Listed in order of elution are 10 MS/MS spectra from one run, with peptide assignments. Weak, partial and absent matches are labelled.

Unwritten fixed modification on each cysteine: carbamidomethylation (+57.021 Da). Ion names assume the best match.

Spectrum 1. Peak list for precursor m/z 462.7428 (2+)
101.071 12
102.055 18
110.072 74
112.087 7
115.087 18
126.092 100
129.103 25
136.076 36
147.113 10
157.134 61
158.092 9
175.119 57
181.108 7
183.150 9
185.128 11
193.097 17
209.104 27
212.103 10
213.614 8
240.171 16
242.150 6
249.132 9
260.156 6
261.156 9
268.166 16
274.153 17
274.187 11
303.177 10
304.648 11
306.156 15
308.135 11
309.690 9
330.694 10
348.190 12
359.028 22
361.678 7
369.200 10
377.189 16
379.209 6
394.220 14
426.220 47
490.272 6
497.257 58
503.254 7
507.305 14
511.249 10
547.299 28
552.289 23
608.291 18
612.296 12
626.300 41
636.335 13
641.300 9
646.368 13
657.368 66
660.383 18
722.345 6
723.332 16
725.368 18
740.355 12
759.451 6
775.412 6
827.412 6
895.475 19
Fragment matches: imm(Q) (101.071), y(1)-H2O (129.103), imm(Y) (136.076), y(1) (147.113), a(2) (157.134), b(2) (185.128), y(2) (261.156), y(3) (348.190), y(6)-H2O(2+) (361.678), y(4) (511.249), y(5) (612.296), y(6)-H2O (722.345), y(6)-NH3 (723.332), y(6) (740.355)
Peptide call: AIQTYSNK [fairly confident, 95%]
Modifications: none | Calculated mass: 923.4712 Da | Matched intensity: 19% | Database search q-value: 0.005 | From protein: Conserved hypothetical membrane protein (SCO3967, Q93J39) | Taxon: Streptomyces coelicolor | Stretches of unproven order: A1-I2

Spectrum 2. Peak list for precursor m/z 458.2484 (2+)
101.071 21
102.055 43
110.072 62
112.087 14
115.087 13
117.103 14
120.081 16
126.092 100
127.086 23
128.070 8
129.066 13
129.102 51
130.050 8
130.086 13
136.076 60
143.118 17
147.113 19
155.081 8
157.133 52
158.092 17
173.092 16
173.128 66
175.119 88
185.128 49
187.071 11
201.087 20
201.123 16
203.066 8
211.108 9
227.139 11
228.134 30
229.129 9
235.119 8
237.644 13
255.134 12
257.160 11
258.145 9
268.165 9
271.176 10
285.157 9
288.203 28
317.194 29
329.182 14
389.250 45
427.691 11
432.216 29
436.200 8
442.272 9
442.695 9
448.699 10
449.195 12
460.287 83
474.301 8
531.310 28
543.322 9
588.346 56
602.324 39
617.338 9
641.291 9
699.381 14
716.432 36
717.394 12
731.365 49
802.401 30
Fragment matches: imm(E) (102.055), imm(R-NH3) (112.087), a(2) (157.133), y(1)-NH3 (158.092), y(1) (175.119), b(2) (185.128), y(2)-NH3 (229.129), y(3) (317.194), y(4) (432.216), y(6) (602.324), y(7) (731.365), y(8) (802.401)
Peptide call: LAEAVDAAR [fairly confident, 95%]
Modifications: none | Calculated mass: 914.4821 Da | Matched intensity: 29% | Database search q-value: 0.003 | From protein: Oxidoreductase (SCO1088, Q9K3R0) | Taxon: Streptomyces coelicolor | Stretches of unproven order: A4-V5

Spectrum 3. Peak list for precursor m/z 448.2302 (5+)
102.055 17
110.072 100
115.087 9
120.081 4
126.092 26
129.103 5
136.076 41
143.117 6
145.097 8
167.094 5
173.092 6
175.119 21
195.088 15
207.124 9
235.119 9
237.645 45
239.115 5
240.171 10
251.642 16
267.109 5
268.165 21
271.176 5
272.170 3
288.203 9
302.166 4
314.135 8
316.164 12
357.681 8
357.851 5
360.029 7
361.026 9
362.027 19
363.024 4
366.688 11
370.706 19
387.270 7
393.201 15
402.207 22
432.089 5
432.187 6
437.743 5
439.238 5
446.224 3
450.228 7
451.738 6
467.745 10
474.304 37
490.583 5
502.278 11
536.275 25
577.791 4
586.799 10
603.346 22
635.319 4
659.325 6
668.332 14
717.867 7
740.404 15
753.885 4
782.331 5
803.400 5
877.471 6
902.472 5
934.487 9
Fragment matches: imm(E) (102.055), imm(H) (110.072), imm(K(ac)-NH3) (126.092), imm(Y) (136.076), imm(K(ac)) (143.117), int(TA-CO) (145.097), int(HG-CO) (167.094), int(TA) (173.092), y(1) (175.119), int(HG) (195.088), int(PH-CO) (207.124), int(PH) (235.119), int(TH) (239.115), a(2) (240.171), b(4)(2+) (251.642), int(HE) (267.109), b(2) (268.165), y(2)-NH3 (271.176), y(2) (288.203), b(5)(2+) (316.164), b(6)-H2O(2+) (357.681), y(9)(3+) (357.851), b(6)(2+) (366.688), y(6)(2+) (370.706), y(3) (387.270), b(7)-H2O(2+) (393.201), b(7)(2+) (402.207), y(7)(2+) (439.238), b(8)(2+) (451.738), y(8)(2+) (467.745), y(4) (474.304), b(4) (502.278), y(9)(2+) (536.275), y(10)-H2O(2+) (577.791), y(10)(2+) (586.799), y(5) (603.346), int(PHETAV) (635.319), y(11)-H2O(2+) (659.325), y(11)(2+) (668.332), y(12)(2+) (717.867), y(6) (740.404), b(7) (803.400), y(7) (877.471), b(8) (902.472), y(8) (934.487)
Peptide call: PK[Acetyl]PHETAVYTHGHHESVLR [fairly confident, 95%]
Modifications: acetylation on K2 | Calculated mass: 2236.1137 Da | Matched intensity: 80% | From protein: Methyltransferase domain-containing protein (SCO6510, Q9ZC03) | Taxon: Streptomyces coelicolor | Stretches of unproven order: P1-K2, P3-H4

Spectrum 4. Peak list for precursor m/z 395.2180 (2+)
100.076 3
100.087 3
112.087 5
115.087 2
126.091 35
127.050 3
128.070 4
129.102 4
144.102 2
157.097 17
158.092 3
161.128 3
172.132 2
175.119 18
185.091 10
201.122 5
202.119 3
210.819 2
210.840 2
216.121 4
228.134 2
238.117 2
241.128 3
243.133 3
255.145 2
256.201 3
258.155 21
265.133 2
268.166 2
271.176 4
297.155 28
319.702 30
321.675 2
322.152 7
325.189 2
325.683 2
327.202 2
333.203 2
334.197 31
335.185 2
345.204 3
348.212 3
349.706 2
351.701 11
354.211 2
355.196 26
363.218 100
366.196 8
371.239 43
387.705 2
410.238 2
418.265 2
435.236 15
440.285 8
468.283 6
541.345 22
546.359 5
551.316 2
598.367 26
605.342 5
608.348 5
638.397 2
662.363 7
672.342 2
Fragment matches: imm(R-NH3) (112.087), y(1)-NH3 (158.092), y(1) (175.119), b(2) (201.122), y(2)-CH4SO (258.155), y(2) (322.152), a(4) (327.202), b(4) (355.196), precursor-CH4SO(2+) (363.218), y(3)-CH4SO (371.239), y(3) (435.236), a(5) (440.285), b(5) (468.283), b(6)-CH4SO (551.316)
Peptide call: ISGPLM[Oxidation]R [doubtful, 25%]; alternatively another sequence or form [leaning, 75%]

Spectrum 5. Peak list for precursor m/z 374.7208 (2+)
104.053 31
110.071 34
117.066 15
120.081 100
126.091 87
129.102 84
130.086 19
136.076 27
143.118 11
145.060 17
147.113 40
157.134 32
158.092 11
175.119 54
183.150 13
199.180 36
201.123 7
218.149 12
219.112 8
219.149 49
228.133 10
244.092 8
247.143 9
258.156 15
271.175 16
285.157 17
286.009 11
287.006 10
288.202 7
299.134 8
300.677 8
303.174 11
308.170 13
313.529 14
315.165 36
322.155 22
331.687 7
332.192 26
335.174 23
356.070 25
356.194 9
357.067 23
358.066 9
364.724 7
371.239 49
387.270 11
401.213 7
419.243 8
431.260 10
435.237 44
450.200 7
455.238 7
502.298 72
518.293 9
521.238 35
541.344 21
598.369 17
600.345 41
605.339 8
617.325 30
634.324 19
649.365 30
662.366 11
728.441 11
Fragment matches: imm(F) (120.081), y(1)-H2O (129.102), y(1)-NH3 (130.086), y(1) (147.113), y(2)-NH3 (201.123), y(2) (218.149), a(2) (219.149), b(2) (247.143), int(AVN) (285.157), y(3)-NH3 (315.165), y(3) (332.192), int(AVNA) (356.194), y(4) (431.260), y(5) (502.298), y(6) (649.365)
Peptide call: VFAVNAK [confident, 98%]
Modifications: none | Calculated mass: 747.4279 Da | Matched intensity: 35% | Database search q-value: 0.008 | From protein: 3-oxoacyl-[acyl-carrier protein] reductase (SCO6282, Q93S07) | Taxon: Streptomyces coelicolor | Stretches of unproven order: none

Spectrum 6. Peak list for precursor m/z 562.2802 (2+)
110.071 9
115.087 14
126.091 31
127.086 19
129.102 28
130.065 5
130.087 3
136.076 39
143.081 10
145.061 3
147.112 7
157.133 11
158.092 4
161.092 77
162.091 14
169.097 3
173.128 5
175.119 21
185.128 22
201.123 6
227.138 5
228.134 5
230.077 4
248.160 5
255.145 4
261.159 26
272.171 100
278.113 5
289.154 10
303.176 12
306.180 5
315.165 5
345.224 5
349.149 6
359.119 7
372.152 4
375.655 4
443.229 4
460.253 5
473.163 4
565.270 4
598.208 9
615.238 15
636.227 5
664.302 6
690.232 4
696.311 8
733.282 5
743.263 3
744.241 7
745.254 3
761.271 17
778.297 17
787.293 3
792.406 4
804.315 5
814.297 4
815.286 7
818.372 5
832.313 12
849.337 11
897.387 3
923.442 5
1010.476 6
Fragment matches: no ion series assigned
Peptide call: unassigned

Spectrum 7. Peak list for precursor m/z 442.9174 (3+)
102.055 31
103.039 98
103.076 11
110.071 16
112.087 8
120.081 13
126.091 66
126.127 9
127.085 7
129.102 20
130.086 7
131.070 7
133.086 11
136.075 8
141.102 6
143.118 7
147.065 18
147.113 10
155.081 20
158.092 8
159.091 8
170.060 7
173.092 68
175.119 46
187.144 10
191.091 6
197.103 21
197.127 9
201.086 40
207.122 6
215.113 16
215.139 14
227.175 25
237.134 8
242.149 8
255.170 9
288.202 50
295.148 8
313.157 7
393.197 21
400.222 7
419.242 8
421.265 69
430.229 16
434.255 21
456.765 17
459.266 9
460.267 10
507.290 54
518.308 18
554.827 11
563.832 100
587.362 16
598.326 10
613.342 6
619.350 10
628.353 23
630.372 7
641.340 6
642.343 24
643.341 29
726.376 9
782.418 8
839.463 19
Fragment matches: imm(E) (102.055), imm(R-NH3) (112.087), y(1)-NH3 (158.092), a(2) (173.092), y(1) (175.119), b(2) (201.086), y(2) (288.202), y(6)(2+) (400.222), y(7)(2+) (456.765), y(8)(2+) (507.290), y(9)-H2O(2+) (554.827), y(9)(2+) (563.832), y(10)-H2O(2+) (619.350), y(10)(2+) (628.353), y(5) (643.341), y(6)-NH3 (782.418)
Peptide call: AELTIRPEEIR [confident, 99%]
Modifications: none | Calculated mass: 1325.7303 Da | Matched intensity: 40% | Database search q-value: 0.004 | From protein: ATP synthase subunit alpha (atpA, Q9K4D5) | Taxon: Streptomyces coelicolor | Stretches of unproven order: P7-E9

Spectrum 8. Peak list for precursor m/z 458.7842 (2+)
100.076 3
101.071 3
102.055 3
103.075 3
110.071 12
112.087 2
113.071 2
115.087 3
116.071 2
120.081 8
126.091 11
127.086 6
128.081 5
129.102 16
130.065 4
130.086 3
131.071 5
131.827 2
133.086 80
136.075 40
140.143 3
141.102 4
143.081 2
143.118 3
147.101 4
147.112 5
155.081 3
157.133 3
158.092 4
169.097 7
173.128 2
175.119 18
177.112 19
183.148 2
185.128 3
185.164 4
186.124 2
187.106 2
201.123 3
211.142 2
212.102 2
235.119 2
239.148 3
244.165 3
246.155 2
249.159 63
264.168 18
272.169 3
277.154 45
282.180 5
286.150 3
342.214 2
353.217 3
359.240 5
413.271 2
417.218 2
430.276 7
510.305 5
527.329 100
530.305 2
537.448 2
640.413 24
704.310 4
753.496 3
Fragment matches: imm(R-NH3) (112.087), imm(Y) (136.075), int(PA-CO) (141.102), int(AL-CO) (157.133), y(1)-NH3 (158.092), int(PA) (169.097), y(1) (175.119), int(IP-CO) (183.148), int(AL) (185.128), int(IP) (211.142), y(2) (246.155), a(2) (249.159), y(5)(2+) (264.168), b(2) (277.154), int(IPA) (282.180), y(3)-NH3 (342.214), int(PALA) (353.217), y(3) (359.240), y(4) (430.276), y(5)-NH3 (510.305), y(5) (527.329), y(6) (640.413), y(7) (753.496)
Peptide call: YLIPALAR [confident, 99%]
Modifications: none | Calculated mass: 915.5542 Da | Matched intensity: 59% | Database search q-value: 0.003 | From protein: Phosphoenolpyruvate carboxylase (ppc, Q9RNU9) | Taxon: Streptomyces coelicolor | Stretches of unproven order: none

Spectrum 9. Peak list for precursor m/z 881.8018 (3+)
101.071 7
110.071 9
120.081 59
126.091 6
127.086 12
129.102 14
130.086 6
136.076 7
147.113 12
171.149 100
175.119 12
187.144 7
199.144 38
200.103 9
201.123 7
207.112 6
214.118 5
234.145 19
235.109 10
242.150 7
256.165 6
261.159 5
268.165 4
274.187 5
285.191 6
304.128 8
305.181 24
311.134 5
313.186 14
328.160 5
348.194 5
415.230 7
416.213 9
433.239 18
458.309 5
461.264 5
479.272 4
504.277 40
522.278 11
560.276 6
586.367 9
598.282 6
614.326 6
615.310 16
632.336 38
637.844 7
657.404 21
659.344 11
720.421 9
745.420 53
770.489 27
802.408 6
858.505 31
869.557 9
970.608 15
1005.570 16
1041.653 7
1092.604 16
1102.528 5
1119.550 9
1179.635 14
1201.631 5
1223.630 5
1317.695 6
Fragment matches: no ion series assigned
Peptide call: no confident match

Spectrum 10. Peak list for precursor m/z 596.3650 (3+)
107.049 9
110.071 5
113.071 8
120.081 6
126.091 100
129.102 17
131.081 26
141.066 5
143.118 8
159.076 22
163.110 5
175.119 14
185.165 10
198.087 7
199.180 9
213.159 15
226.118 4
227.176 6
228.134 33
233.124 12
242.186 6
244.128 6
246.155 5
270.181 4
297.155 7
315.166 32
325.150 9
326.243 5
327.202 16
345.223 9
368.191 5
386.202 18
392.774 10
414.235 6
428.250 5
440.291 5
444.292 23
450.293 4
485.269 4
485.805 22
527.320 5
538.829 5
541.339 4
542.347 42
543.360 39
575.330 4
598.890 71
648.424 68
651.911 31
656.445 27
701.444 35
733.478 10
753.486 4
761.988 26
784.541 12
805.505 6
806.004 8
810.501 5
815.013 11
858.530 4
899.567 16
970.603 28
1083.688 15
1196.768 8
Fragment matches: no ion series assigned
Peptide call: no peptide assigned

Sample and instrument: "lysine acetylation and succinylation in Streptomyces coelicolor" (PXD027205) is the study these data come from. Organism(s): Streptomyces coelicolor. Mycelium from TSB with 50 mM glucose was lysed in urea buffer with deacetylase inhibitors, TCA-precipitated and trypsin-digested. Acetyl- or succinyl-lysine peptides were enriched with antibody beads and run by nanoLC-MS/MS, data-dependent top 20, on a Q Exactive Orbitrap. The sample: strain: M145; material: mycelium cells; medium: TSB with 50 mM glucose; time: log phase, 2 days. Proteolysis: trypsin. Fragmentation was carried out by HCD, with Q Exactive HF-X as the instrument.